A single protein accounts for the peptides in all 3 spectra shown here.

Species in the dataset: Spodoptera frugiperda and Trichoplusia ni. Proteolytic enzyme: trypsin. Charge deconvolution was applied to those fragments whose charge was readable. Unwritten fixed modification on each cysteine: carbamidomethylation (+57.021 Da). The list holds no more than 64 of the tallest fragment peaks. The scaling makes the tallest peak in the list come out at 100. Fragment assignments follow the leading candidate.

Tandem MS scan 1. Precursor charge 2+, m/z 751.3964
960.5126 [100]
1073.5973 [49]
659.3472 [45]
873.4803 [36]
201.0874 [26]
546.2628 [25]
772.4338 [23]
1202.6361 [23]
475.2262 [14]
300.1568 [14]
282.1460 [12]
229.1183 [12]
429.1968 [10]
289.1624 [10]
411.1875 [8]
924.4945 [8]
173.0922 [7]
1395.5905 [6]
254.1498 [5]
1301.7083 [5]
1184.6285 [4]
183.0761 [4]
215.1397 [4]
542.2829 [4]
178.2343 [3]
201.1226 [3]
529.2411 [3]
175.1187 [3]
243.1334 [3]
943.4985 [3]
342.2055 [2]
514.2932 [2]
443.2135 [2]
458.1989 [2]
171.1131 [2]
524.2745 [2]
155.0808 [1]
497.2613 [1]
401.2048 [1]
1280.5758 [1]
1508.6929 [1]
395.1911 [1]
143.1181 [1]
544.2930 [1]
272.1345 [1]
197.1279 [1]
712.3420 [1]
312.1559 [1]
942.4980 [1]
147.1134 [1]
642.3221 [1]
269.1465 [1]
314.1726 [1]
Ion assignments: y1 +R (175.1187) | y2 +N (289.1624) | y4 +GE (475.2262) | y5 +A (546.2628) | y6 +I (659.3472) | y7 +I (772.4338) | y8 +T (873.4803) | y9 +S (960.5126) | y10 +L (1073.5973) | y11 +E (1202.6361) | y12 +V (1301.7083) | b2 +EA (201.0874) | b3 +V (300.1568) | b4 +E (429.1968) | b5 +L (542.2829) | y2-NH3 (272.1345) | y4-NH3 (458.1989) | y5-NH3 (529.2411) | y6-NH3 (642.3221) | y9-H2O (942.4980) | y11-H2O (1184.6285) | b2-H2O (183.0761) | b3-H2O (282.1460) | b4-H2O (411.1875) | b5-H2O (524.2745) | a2 (173.0922) | a4 (401.2048) | internal AV-CO (143.1181) | internal AV (171.1131) | internal TI-H2O (197.1279) | internal LS (201.1226) | internal TI (215.1397) | internal VE (229.1183) | internal EL (243.1334) | internal VEL (342.2055)
Interpretation: EAVELSTIIAGENR
Match probability: 99%
Competing matches: none

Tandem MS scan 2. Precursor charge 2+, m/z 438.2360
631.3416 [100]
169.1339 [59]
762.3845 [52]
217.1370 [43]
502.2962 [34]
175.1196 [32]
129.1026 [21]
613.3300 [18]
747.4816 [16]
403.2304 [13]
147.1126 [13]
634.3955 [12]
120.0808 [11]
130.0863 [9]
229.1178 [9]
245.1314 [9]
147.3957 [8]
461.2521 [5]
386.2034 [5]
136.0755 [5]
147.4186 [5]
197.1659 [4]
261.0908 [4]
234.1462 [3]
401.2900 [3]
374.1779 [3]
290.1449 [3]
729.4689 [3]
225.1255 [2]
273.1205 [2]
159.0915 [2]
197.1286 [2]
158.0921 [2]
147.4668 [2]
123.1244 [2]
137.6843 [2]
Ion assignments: y1 +R (175.1196) | y2 +D (290.1449) | y3 +L (403.2304) | y4 +V (502.2962) | y5 +E (631.3416) | y6 +M (762.3845) | b2 +LM (245.1314) | b3 +E (374.1779) | y1-NH3 (158.0921) | y2-NH3 (273.1205) | y3-NH3 (386.2034) | y5-H2O (613.3300) | a2 (217.1370) | internal EV (229.1178) | internal ME (261.0908)
Interpretation: LMEVLDR
Match probability: 99%
Competing matches: none

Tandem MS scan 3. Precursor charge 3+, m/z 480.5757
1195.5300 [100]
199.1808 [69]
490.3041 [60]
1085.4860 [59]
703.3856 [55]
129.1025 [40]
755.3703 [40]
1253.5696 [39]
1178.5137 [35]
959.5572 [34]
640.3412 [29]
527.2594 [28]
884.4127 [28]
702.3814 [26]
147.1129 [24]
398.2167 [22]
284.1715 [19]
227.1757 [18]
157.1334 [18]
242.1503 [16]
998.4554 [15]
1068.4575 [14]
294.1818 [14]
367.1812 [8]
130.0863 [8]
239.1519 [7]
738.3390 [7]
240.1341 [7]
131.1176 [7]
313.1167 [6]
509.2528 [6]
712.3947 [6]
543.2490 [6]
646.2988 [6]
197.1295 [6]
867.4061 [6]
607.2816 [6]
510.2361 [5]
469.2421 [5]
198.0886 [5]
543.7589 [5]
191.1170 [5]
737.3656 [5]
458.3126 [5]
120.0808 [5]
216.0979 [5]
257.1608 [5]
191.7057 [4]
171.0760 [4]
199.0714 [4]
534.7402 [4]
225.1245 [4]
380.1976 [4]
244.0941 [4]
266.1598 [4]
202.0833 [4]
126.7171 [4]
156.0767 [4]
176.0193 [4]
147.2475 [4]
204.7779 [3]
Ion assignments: y1 +K (147.1129) | y2 +H (284.1715) | y3 +N (398.2167) | y4 +E (527.2594) | y5 +I (640.3412) | y6 +D (755.3703) | y7 +E (884.4127) | y8 +N (998.4554) | y9 +S (1085.4860) | y9++ (543.2490) | y10++ +Q (607.2816) | b2 +IL (227.1757) | y1-H2O (129.1025) | y1-NH3 (130.0863) | y2-H2O (266.1598) | y4-H2O (509.2528) | y4-NH3 (510.2361) | y6-H2O (737.3656) | y6-NH3 (738.3390) | y9-NH3 (1068.4575) | y9-NH3++ (534.7402) | y10-H2O (1195.5300) | a2 (199.1808) | internal QS-H2O (198.0886) | internal SN (202.0833) | internal QS (216.0979) | internal LQ (242.1503) | internal NE (244.0941)
Interpretation: ILQSNEDIENHK
Match probability: 99%
Competing matches: none

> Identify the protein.
Nuclear pore complex protein (LOC113505821, A0A7E5WVA0, Trichoplusia ni).

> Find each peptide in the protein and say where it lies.
ILQSNEDIENHK (778-789), EAVELSTIIAGENR (790-803), LMEVLDR (814-820).

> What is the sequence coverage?
The sequence coverage is 33 of 842 residues, equal to 4%.